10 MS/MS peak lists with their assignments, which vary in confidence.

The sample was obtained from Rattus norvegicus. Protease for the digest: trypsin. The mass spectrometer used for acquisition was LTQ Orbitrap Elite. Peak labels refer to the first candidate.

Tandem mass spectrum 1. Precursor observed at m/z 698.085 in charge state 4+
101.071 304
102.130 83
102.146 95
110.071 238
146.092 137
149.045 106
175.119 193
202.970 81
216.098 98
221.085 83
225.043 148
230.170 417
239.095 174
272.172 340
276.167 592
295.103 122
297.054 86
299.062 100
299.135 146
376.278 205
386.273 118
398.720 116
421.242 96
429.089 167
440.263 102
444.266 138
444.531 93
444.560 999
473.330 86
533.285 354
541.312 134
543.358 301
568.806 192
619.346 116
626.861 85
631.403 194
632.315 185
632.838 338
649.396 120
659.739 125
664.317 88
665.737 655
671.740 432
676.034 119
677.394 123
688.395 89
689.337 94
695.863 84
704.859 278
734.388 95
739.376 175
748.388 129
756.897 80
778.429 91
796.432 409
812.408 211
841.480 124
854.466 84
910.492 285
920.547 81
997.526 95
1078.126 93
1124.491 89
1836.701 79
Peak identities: [(175.119, "y1 +R"), (272.172, "y2 +P"), (386.273, "b1 +[TMT6plex]-R"), (533.285, "b7^2+"), (568.806, "b8^2+ +A"), (632.838, "b9^2+ +Q"), (704.859, "b11^2+ +SG"), (748.388, "b12^2+ +S"), (812.408, "b13^2+ +Q"), (440.263, "y4-H3PO4"), (541.312, "y5-H3PO4"), (796.432, "y8-H3PO4"), (398.720, "y8-H3PO4^2+"), (695.863, "b11-H2O^2+"), (739.376, "b12-H2O^2+"), (299.135, "internal SNP"), (101.071, "imm(Q)"), (110.071, "imm(H)"), (230.170, "cleaved tag")]
Interpretation: [TMT6plex]-REHANIDAQSGSQASNPSATVS[Phospho]PR (strong)
Modifications: a TMT 6/10/11-plex tag on the N-terminus and phosphorylation on S22
Protein match: NAD-dependent protein deacetylase sirtuin-2 (Sirt2, Q5RJQ4)
Order not fixed by the main ion series: E2-D7, S10-G11, A14-S22

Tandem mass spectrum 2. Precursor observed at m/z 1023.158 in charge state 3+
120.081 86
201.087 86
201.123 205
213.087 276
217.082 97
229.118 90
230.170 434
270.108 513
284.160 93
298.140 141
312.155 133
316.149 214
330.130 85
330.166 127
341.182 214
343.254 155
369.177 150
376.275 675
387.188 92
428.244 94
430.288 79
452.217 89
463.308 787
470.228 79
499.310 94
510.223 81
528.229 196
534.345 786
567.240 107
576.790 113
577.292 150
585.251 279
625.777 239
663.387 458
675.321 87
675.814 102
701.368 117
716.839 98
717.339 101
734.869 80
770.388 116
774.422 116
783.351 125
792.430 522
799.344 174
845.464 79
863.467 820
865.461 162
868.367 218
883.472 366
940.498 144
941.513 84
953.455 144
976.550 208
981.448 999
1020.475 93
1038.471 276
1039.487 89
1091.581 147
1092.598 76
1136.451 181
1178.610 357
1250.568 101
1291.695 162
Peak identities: [(376.275, "y1 +K[TMT6plex]"), (463.308, "y2 +S"), (534.345, "y3 +A"), (663.387, "y4 +E"), (792.430, "y5 +E"), (863.467, "y6 +A"), (976.550, "y7 +I"), (1091.581, "y8 +D"), (1178.610, "y9 +S"), (1291.695, "y10 +L"), (343.254, "b1 +[TMT6plex]-L"), (430.288, "b2 +S"), (799.344, "b5 +S[Phospho]SD"), (1136.451, "b8 +S[Phospho]IG"), (774.422, "y5-H2O"), (845.464, "y6-H2O"), (499.310, "b3-H3PO4"), (701.368, "b5-H3PO4"), (868.367, "b6-H3PO4"), (981.448, "b7-H3PO4"), (1038.471, "b8-H3PO4"), (201.087, "internal AE"), (201.123, "internal VT"), (213.087, "internal PD"), (217.082, "internal TD"), (229.118, "internal DI"), (270.108, "internal GPD"), (298.140, "internal DVT-H2O"), (312.155, "internal PDV"), (316.149, "internal DVT"), (330.130, "internal AEE"), (330.166, "internal TDI"), (369.177, "internal GPDV"), (387.188, "internal SDIA"), (528.229, "internal PDVTD"), (230.170, "cleaved tag")]
Interpretation: [TMT6plex]-LSS[Phospho]SDS[Phospho]IGPDVTDILSDIAEEASK[TMT6plex] (weak); alternatively [TMT6plex]-LSSS[Phospho]DS[Phospho]IGPDVTDILSDIAEEASK[TMT6plex] (very weak)
Protein match: Mediator of RNA polymerase II transcription subunit 1 (Med1, D3ZRN2)

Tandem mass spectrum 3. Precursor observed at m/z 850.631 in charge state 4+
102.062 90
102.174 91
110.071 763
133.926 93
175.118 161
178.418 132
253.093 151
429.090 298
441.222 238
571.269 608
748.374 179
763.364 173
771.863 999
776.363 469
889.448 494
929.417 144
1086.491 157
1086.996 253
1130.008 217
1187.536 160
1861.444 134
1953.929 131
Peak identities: [(175.118, "y1 +R"), (441.222, "y3 +HE"), (771.863, "y13^2+"), (1086.491, "y19^2+"), (1130.008, "y20^2+ +S"), (776.363, "b6"), (889.448, "b7 +L"), (571.269, "b9^2+ +HD"), (929.417, "b16^2+"), (748.374, "a6"), (253.093, "internal HD"), (110.071, "imm(H)"), (1086.996, "y19^2+ 13C")]
Interpretation: [TMT6plex]-GGSSEELHDSPQDSSDPARPGNEHQDHER (strong)
Modifications: a TMT 6/10/11-plex tag on the N-terminus
Order not fixed by the main ion series: G1-E6, H8-D9, P11-D16, P17-D26, H27-E28

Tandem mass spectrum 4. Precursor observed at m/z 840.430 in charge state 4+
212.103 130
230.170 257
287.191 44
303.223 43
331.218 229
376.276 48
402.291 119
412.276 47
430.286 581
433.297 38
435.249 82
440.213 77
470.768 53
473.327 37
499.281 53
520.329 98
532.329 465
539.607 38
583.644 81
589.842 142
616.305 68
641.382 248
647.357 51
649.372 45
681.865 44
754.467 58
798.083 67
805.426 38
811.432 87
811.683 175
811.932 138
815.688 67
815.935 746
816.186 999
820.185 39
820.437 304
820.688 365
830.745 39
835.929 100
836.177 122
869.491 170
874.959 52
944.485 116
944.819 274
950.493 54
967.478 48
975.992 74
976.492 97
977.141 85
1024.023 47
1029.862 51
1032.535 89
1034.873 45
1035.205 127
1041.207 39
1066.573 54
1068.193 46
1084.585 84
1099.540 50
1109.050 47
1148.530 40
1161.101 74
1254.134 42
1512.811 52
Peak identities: [(376.276, "y1 +K[TMT6plex]"), (433.297, "y2 +G"), (520.329, "y3 +S"), (649.372, "y4 +E"), (532.329, "y6^2+ +GK[TMT6plex]"), (589.842, "y7^2+ +D"), (647.357, "y8^2+ +D"), (539.607, "y10^3+ +RS[Phospho]"), (616.305, "y12^3+ +TE"), (830.745, "y19^3+"), (977.141, "y23^3+"), (331.218, "b1 +[TMT6plex]-T"), (430.286, "b2 +V"), (641.382, "b4 +PN"), (754.467, "b5 +I"), (869.491, "b6 +D"), (1084.585, "b9 +AGS"), (1512.811, "b13"), (1148.530, "b19^2+"), (681.865, "y9-H3PO4^2+"), (874.959, "y12-H3PO4^2+"), (975.992, "y14-H3PO4^2+"), (1032.535, "y15-H3PO4^2+"), (1161.101, "y18-H3PO4^2+"), (1254.134, "y20-H3PO4^2+"), (412.276, "b2-H2O"), (1066.573, "b9-H2O"), (1099.540, "b19-H3PO4^2+"), (303.223, "a1"), (402.291, "a2"), (815.935, "p-H3PO4^4+"), (835.929, "p-H2O^4+"), (836.177, "p-NH3^4+"), (212.103, "internal PN"), (440.213, "internal PNID"), (230.170, "cleaved tag"), (816.186, "p-H3PO4^4+ 13C"), (976.492, "y14-H3PO4^2+ 13C")]
Interpretation: [TMT6plex]-TVPNIDAGSIISDTERS[Phospho]DDGK[TMT6plex]ESGK[TMT6plex] (strong); alternatively [TMT6plex]-TVPNIDAGSIISDT[Phospho]ERSDDGK[TMT6plex]ESGK[TMT6plex] (very weak)
Modifications: a TMT 6/10/11-plex tag on the N-terminus, phosphorylation on S17, a TMT 6/10/11-plex tag on K21 and a TMT 6/10/11-plex tag on K25
Protein match: Neurobeachin (Nbea, A0A8I6AP41)
Order not fixed by the main ion series: P3-N4, A7-S9, I10-D13, T14-E15, R16-S17, G20-K21

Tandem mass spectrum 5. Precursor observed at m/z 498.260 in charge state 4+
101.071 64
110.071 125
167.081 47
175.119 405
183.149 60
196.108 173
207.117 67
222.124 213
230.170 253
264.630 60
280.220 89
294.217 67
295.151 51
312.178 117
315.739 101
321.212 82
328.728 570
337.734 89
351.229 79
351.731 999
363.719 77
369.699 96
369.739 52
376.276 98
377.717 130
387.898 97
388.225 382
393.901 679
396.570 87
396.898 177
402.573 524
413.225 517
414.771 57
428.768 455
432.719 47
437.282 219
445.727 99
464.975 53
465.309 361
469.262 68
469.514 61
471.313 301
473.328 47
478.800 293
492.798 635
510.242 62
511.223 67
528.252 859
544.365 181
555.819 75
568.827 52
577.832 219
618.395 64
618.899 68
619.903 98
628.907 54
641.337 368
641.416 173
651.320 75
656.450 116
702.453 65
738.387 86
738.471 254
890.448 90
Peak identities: [(175.119, "y1 +R"), (312.178, "y2 +H"), (413.225, "y3 +T"), (207.117, "y3^2+"), (528.252, "y4 +D"), (264.630, "y4^2+"), (641.337, "y5 +L"), (738.387, "y6 +P"), (369.699, "y6^2+"), (294.217, "b1^2+ +[TMT6plex]-K[TMT6plex]"), (702.453, "b2 +D"), (351.731, "b2^2+"), (428.768, "b4^2+ +PG"), (492.798, "b5^2+ +Q"), (295.151, "y2-NH3"), (510.242, "y4-H2O"), (511.223, "y4-NH3"), (577.832, "b7-H3PO4^2+"), (101.071, "imm(Q)"), (110.071, "imm(H)"), (230.170, "cleaved tag")]
Interpretation: [TMT6plex]-K[TMT6plex]DPGQTS[Phospho]PLDTHR (strong); alternatively [TMT6plex]-K[TMT6plex]DPGQT[Phospho]SPLDTHR (very weak)
Modifications: a TMT 6/10/11-plex tag on the N-terminus, a TMT 6/10/11-plex tag on K1 and phosphorylation on S7
Protein match: Pleckstrin homology domain containing A6 (Plekha6, A0A8I6AI30)
Order not fixed by the main ion series: P3-G4, T6-S7

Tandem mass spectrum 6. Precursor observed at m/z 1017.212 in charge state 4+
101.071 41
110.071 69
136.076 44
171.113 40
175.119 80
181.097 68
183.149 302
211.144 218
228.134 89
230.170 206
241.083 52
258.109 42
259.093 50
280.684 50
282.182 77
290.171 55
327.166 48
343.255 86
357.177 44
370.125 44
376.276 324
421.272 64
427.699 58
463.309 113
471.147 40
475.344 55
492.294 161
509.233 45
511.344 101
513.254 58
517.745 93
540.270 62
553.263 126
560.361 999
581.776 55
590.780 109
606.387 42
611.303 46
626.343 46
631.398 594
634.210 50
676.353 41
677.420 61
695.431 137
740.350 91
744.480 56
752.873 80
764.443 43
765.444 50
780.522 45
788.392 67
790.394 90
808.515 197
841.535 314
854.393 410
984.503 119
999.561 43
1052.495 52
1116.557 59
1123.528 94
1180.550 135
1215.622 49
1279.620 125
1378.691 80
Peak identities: [(376.276, "y1 +K[TMT6plex]"), (463.309, "y2 +S"), (560.361, "y3 +P"), (280.684, "y3^2+"), (631.398, "y4 +A"), (744.480, "y5 +I"), (841.535, "y6 +P"), (421.272, "y6^2+"), (540.270, "b2 +[TMT6plex]-YM[Oxidation]"), (611.303, "b3 +A"), (740.350, "b4 +E"), (854.393, "b5 +N"), (1052.495, "b7 +PT"), (1123.528, "b8 +A"), (1180.550, "b9 +G"), (1279.620, "b10 +V"), (1378.691, "b11 +V"), (676.353, "b4-CH4SO"), (790.394, "b5-CH4SO"), (1116.557, "b9-CH4SO"), (1215.622, "b10-CH4SO"), (183.149, "internal PI-CO"), (211.144, "internal PI"), (228.134, "internal VQ"), (241.083, "internal EE-H2O"), (258.109, "internal QE"), (259.093, "internal EE"), (282.182, "internal PIA"), (327.166, "internal PTAG"), (357.177, "internal VQE"), (101.071, "imm(Q)"), (136.076, "imm(Y)"), (230.170, "cleaved tag")]
Interpretation: [TMT6plex]-YM[Oxidation]AENPTAGVVQEEEEDNLEYDS[Phospho]DGNPIAPSK[TMT6plex] (weak); alternatively [TMT6plex]-YM[Oxidation]AENPTAGVVQEEEEDNLEY[Phospho]DSDGNPIAPSK[TMT6plex] (very weak)
Protein match: ATP-dependent RNA helicase DDX42 (Ddx42, A0A8I5ZLP6)

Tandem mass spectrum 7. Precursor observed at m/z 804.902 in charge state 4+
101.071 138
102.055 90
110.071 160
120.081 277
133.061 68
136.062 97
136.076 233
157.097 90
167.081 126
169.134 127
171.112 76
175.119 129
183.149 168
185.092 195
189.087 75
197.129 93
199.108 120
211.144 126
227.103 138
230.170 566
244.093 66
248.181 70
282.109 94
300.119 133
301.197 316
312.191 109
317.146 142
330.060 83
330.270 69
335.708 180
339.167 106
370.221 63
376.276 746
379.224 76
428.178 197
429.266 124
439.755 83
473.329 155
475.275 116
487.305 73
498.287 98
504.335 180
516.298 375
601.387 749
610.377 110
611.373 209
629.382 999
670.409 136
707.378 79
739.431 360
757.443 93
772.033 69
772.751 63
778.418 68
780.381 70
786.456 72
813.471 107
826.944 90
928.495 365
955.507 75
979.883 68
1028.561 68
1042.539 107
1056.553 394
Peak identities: [(376.276, "y1 +K[TMT6plex]"), (504.335, "y2 +Q"), (601.387, "y3 +P"), (301.197, "y3^2+"), (429.266, "b2 +[TMT6plex]-AQ"), (516.298, "b3 +S"), (629.382, "b4 +L"), (813.471, "b6 +PS"), (928.495, "b7 +D"), (1056.553, "b8 +Q"), (487.305, "y2-NH3"), (670.409, "y4-H3PO4"), (335.708, "y4-H3PO4^2+"), (757.443, "y5-H3PO4"), (379.224, "y5-H3PO4^2+"), (498.287, "b3-H2O"), (611.373, "b4-H2O"), (1028.561, "a8"), (157.097, "internal PS-CO"), (167.081, "internal PS-H2O"), (171.112, "internal PT-CO"), (183.149, "internal LP-CO"), (185.092, "internal PS"), (189.087, "internal TS"), (199.108, "internal PT"), (211.144, "internal LP"), (244.093, "internal DQ"), (282.109, "internal PSD-H2O"), (300.119, "internal PSD"), (312.191, "internal PLT"), (428.178, "internal PSDQ"), (101.071, "imm(Q)"), (120.081, "imm(F)"), (230.170, "cleaved tag")]
Interpretation: [TMT6plex]-AQSLPSDQPTGTFSPLTTSDTSS[Phospho]PQK[TMT6plex] (strong)
Modifications: a TMT 6/10/11-plex tag on the N-terminus, phosphorylation on S23 and a TMT 6/10/11-plex tag on K26
Protein match: non-specific serine/threonine protein kinase (Pak6, A0ABK0LCF1)
Order not fixed by the main ion series: A1-Q2, P5-S6, P9-S23

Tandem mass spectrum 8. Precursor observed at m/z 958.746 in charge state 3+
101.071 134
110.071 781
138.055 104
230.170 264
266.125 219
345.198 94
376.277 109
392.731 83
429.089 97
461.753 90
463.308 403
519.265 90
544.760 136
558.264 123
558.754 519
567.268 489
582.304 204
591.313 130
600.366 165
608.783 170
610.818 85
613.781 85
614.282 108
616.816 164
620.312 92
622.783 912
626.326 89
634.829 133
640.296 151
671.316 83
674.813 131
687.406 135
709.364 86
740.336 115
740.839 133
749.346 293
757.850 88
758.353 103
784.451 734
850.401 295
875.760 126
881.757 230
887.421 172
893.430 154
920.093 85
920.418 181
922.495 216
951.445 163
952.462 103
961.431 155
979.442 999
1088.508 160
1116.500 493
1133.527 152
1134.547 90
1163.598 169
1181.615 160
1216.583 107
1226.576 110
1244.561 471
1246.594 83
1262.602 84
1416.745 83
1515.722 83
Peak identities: [(376.277, "y1 +K[TMT6plex]"), (463.308, "y2 +S"), (600.366, "y3 +H"), (784.451, "y5 +PS"), (392.731, "y5^2+"), (951.445, "y6 +S[Phospho]"), (640.296, "y10^2+"), (345.198, "b1 +[TMT6plex]-D"), (519.265, "b3 +SS"), (620.312, "b4 +T"), (749.346, "b5 +E"), (850.401, "b6 +T"), (979.442, "b7 +E"), (1116.500, "b8 +H"), (558.754, "b8^2+"), (1244.561, "b9 +Q"), (622.783, "b9^2+"), (671.316, "b10^2+ +P"), (1181.615, "y10-H3PO4"), (591.313, "y10-H3PO4^2+"), (674.813, "y11-H3PO4^2+"), (961.431, "b7-H2O"), (613.781, "b9-H2O^2+"), (1088.508, "a8"), (266.125, "internal HQ"), (101.071, "imm(Q)"), (110.071, "imm(H)"), (230.170, "cleaved tag"), (614.282, "b9-H2O^2+ 13C")]
Interpretation: [TMT6plex]-DSSTETEHQPSS[Phospho]PGSSS[Phospho]PSHSK[TMT6plex] (moderate); alternatively [TMT6plex]-DSSTETEHQPS[Phospho]SPGSSS[Phospho]PSHSK[TMT6plex] (very weak)
Protein match: Jade family PHD finger 3 (Jade3, A0A8I5ZTH1)

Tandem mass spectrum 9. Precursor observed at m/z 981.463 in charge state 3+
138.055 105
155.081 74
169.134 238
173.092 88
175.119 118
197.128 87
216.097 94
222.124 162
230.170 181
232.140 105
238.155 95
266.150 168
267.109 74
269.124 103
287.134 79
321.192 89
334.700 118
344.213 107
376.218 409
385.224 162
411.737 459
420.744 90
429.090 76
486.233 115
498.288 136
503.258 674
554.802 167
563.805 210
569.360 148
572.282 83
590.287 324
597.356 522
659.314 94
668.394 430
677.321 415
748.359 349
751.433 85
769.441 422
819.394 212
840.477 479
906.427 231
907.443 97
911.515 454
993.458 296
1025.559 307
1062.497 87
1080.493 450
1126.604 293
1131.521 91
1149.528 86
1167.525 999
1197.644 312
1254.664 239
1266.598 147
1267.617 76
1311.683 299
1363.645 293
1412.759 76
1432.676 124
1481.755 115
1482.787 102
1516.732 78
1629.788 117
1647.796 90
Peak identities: [(175.119, "y1 +R"), (232.140, "y2 +G"), (503.258, "y5 +PSS"), (590.287, "y6 +S"), (677.321, "y7 +S"), (748.359, "y8 +A"), (819.394, "y9 +A"), (906.427, "y10 +S"), (993.458, "y11 +S"), (1080.493, "y12 +S"), (1167.525, "y13 +S"), (1266.598, "y14 +V"), (1363.645, "y15 +P"), (344.213, "b2 +[TMT6plex]-GG"), (498.288, "b4 +PG"), (597.356, "b5 +V"), (668.394, "b6 +A"), (769.441, "b7 +T"), (840.477, "b8 +A"), (911.515, "b9 +A"), (1025.559, "b10 +N"), (1126.604, "b11 +T"), (1197.644, "b12 +A"), (1254.664, "b13 +G"), (1311.683, "b14 +G"), (486.233, "y5-NH3"), (572.282, "y6-H2O"), (287.134, "y6-NH3^2+"), (659.314, "y7-H2O"), (1432.676, "y16-H3PO4"), (751.433, "b7-H2O"), (1481.755, "b16-H3PO4"), (569.360, "a5"), (155.081, "internal GP"), (169.134, "internal PV-CO"), (173.092, "internal AT"), (197.128, "internal PV"), (216.097, "internal NT"), (230.170, "cleaved tag")]
Interpretation: [TMT6plex]-GGPGVATAANTAGGTS[Phospho]PVSSSSAASSPSSGR (strong)
Modifications: a TMT 6/10/11-plex tag on the N-terminus and phosphorylation on S16
Protein match: Klf16 protein (Klf16, A0A9K3Y7C3)
Order not fixed by the main ion series: G1-G2, P3-G4, T15-S16, P27-S29

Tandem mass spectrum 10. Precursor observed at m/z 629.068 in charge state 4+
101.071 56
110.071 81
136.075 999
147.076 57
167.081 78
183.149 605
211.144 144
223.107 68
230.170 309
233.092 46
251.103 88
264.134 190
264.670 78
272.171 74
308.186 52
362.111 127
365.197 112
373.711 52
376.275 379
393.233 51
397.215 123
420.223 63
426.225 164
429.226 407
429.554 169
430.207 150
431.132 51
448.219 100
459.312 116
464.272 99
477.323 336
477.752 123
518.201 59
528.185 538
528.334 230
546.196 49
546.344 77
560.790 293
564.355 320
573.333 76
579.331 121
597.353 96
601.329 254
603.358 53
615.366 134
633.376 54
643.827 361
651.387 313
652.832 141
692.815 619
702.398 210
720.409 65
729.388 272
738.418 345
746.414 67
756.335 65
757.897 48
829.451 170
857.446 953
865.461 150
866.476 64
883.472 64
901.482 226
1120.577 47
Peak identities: [(376.275, "y1 +K[TMT6plex]"), (477.323, "y2 +T"), (564.355, "y3 +S"), (651.387, "y4 +S"), (738.418, "y5 +S"), (901.482, "y6 +Y"), (393.233, "b1 +[TMT6plex]-Y"), (464.272, "b2 +A"), (601.329, "b3 +H"), (729.388, "b4 +Q"), (365.197, "b4^2+"), (857.446, "b5 +Q"), (429.226, "b5^2+"), (477.752, "b6^2+ +P"), (459.312, "y2-H2O"), (546.344, "y3-H2O"), (633.376, "y4-H2O"), (720.409, "y5-H2O"), (883.472, "y6-H2O"), (420.223, "b5-H2O^2+"), (1120.577, "b8-H3PO4"), (560.790, "b8-H3PO4^2+"), (652.832, "b10-H3PO4^2+"), (692.815, "b10-H2O^2+"), (757.897, "b12-H3PO4^2+"), (573.333, "a3"), (829.451, "a5"), (183.149, "internal PI-CO"), (211.144, "internal PI"), (223.107, "internal YS-CO"), (233.092, "internal YS-H2O"), (251.103, "internal YS"), (362.111, "internal PPS[Phospho]"), (546.196, "internal PPS[Phospho]PS"), (101.071, "imm(Q)"), (110.071, "imm(H)"), (136.075, "imm(Y)"), (230.170, "cleaved tag")]
Interpretation: [TMT6plex]-YAHQQPPS[Phospho]PSPIYSSSTK[TMT6plex] (strong); alternatively [TMT6plex]-YAHQQPPSPS[Phospho]PIYSSSTK[TMT6plex] (very weak)
Modifications: a TMT 6/10/11-plex tag on the N-terminus, phosphorylation on S8 and a TMT 6/10/11-plex tag on K18
Protein match: Paxillin (Pxn, Q66H76)
Order not fixed by the main ion series: P7-I12